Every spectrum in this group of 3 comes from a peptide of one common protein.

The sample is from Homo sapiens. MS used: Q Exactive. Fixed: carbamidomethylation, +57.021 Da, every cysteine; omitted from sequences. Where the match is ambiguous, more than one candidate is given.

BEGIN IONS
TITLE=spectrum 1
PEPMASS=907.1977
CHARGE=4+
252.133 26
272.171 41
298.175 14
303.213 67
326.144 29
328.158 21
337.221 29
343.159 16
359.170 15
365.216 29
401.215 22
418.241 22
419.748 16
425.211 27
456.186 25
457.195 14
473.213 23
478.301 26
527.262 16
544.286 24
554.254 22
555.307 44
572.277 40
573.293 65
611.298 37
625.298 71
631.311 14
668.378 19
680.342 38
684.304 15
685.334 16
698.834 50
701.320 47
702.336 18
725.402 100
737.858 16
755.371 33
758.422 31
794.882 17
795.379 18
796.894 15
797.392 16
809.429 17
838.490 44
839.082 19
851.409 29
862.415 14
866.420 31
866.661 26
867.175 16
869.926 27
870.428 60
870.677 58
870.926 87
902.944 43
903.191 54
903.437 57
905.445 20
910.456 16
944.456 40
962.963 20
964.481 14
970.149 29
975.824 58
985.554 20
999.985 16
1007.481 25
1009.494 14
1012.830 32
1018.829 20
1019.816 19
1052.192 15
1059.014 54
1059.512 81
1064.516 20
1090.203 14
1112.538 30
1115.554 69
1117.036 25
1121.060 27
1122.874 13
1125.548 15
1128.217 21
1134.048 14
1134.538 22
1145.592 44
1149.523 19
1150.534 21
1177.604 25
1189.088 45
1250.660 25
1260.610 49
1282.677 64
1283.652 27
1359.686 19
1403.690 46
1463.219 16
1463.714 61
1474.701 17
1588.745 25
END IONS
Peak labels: 303.21 = y2 +RK | 418.24 = y3 +D | 555.31 = y4 +H | 668.38 = y5 +L | 725.40 = y6 +G | 838.49 = y7 +L | 419.75 = y7(2+) | 985.55 = y8 +F | 1145.59 = y9 +C | 573.29 = y9(2+) | 1260.61 = y10 +D | 1359.69 = y11 +V | 680.34 = y11(2+) | 1474.70 = y12 +D | 737.86 = y12(2+) | 1588.75 = y13 +N | 794.88 = y13(2+) | 851.41 = y14(2+) +L | 944.46 = y15(2+) +W | 1059.01 = y17(2+) +TQ | 1115.55 = y18(2+) +I | 1189.09 = y19(2+) +F | 910.46 = y22(3+) +TNH | 1463.22 = y24(2+) +PV | 975.82 = y24(3+) | 1018.83 = y25(3+) +E | 870.43 = y29(4+) | 359.17 = b3 +FPN | 473.21 = b4 +N | 572.28 = b5 +V | 701.32 = b6 +E | 1112.54 = b10 | 625.30 = b11(2+) +H | 698.83 = b12(2+) +F | 755.37 = b13(2+) +I | 869.93 = b15(2+) +TQ | 962.96 = b16(2+) +W | 1134.05 = b19(2+) +LND | 401.22 = y3-NH3 | 999.99 = y16-NH3(2+) | 456.19 = b4-NH3 | 684.30 = b6-NH3 | 796.89 = b14-H2O(2+) | 797.39 = b14-NH3(2+) | 1125.55 = b19-NH3(2+) | 544.29 = a5 | 902.94 = prec-NH3(4+) | 298.18 = internal PVT | 326.14 = internal PNN | 328.16 = internal NNV | 343.16 = internal NVE | 425.21 = internal PNNV | 457.20 = internal NNVE | 554.25 = internal PNNVE | 795.38 = y13(2+) isotope | 870.68 = y29(4+) isotope | 870.93 = y29(4+) 2nd isotope | 903.19 = prec-NH3(4+) isotope | 903.44 = prec-NH3(4+) 2nd isotope | 1059.51 = y17(2+) isotope | 1134.54 = b19(2+) isotope
Putative peptide: FPNNVEPVTNHFITQWLNDVDCFLGLHDRK (0.98)

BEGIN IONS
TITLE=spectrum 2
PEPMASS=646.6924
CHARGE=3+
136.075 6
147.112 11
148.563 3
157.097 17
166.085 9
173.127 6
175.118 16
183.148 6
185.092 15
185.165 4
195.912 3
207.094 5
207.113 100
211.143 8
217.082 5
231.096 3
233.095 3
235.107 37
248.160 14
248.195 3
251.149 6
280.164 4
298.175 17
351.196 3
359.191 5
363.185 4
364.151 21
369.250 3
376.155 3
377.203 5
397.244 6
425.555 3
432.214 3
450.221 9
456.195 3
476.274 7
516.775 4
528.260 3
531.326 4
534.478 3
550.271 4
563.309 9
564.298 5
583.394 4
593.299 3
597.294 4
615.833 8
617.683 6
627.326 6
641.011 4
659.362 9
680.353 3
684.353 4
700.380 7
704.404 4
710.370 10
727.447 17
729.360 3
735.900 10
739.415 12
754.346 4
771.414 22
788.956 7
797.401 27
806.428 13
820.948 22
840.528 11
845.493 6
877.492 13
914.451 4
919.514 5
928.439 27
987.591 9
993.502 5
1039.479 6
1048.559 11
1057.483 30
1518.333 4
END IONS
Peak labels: 175.12 = y1 +R | 531.33 = y4 +LKD | 727.45 = y6 +PV | 840.53 = y7 +L | 987.59 = y8 +F | 700.38 = y11(2+) +M[+15.9949]QH | 735.90 = y12(2+) +A | 771.41 = y13(2+) +A | 820.95 = y14(2+) +V | 877.49 = y15(2+) +L | 617.68 = y16(3+) +P | 185.09 = b2 +SP | 298.18 = b3 +L | 397.24 = b4 +V | 739.42 = y13-CH4SO(2+) | 788.96 = y14-CH4SO(2+) | 845.49 = y15-CH4SO(2+) | 280.16 = b3-H2O | 157.10 = a2 | 369.25 = a4 | 641.01 = prec-NH3(3+)
Putative peptide: SPLVAAM[+15.9949]QHFLPVLKDR (0.99)

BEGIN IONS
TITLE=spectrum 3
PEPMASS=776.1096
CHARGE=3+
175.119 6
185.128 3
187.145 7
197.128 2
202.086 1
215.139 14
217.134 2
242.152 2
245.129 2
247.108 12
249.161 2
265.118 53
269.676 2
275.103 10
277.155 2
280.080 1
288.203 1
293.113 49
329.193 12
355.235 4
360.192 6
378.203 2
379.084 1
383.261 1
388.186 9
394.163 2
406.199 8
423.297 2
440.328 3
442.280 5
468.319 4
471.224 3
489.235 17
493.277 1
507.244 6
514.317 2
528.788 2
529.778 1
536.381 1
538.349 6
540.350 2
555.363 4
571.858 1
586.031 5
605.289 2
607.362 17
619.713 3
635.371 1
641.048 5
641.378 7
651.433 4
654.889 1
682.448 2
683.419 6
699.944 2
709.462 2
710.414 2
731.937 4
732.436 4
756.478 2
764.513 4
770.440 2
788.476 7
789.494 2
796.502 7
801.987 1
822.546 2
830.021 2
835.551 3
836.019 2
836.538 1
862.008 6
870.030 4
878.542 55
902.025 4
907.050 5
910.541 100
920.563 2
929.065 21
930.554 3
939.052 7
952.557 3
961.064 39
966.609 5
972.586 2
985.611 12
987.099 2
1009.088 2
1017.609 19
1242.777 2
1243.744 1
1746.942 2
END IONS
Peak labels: 175.12 = y1 +R | 288.20 = y2 +I | 538.35 = y4 +HI | 269.68 = y4(2+) | 651.43 = y5 +L | 764.51 = y6 +L | 835.55 = y7 +A | 731.94 = y12(2+) | 788.48 = y13(2+) +I | 862.01 = y14(2+) +F | 910.54 = y15(2+) +P | 961.06 = y16(2+) +T | 641.05 = y16(3+) | 1017.61 = y17(2+) +I | 293.11 = b2 +EY | 406.20 = b3 +I | 507.24 = b4 +T | 1242.78 = y11-CH4SO | 699.94 = y12-CH4SO(2+) | 756.48 = y13-CH4SO(2+) | 830.02 = y14-CH4SO(2+) | 878.54 = y15-CH4SO(2+) | 902.03 = y15-NH3(2+) | 929.07 = y16-CH4SO(2+) | 952.56 = y16-NH3(2+) | 985.61 = y17-CH4SO(2+) | 1009.09 = y17-NH3(2+) | 275.10 = b2-H2O | 388.19 = b3-H2O | 489.24 = b4-H2O | 265.12 = a2 | 378.20 = a3 | 770.44 = prec-NH3(3+) | 185.13 = internal AL | 187.15 = internal IT-CO | 197.13 = internal PV | 215.14 = internal IT | 217.13 = internal PF-CO | 245.13 = internal PF | 247.11 = internal VM[+15.9949] | 249.16 = internal YI-CO | 277.16 = internal YI | 514.32 = internal PFIR | 641.38 = y16(3+) isotope | 732.44 = y12(2+) isotope
Putative peptide: EYITPFIRPVM[+15.9949]QALLHIIR (0.99)

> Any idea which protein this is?
Importin-7 (IPO7, O95373).

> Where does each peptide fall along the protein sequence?
SPLVAAMQHFLPVLKDR (168-184), EYITPFIRPVMQALLHIIR (533-551), FPNNVEPVTNHFITQWLNDVDCFLGLHDRK (806-835).

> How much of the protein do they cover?
66 of the 1038 residues, or 6%.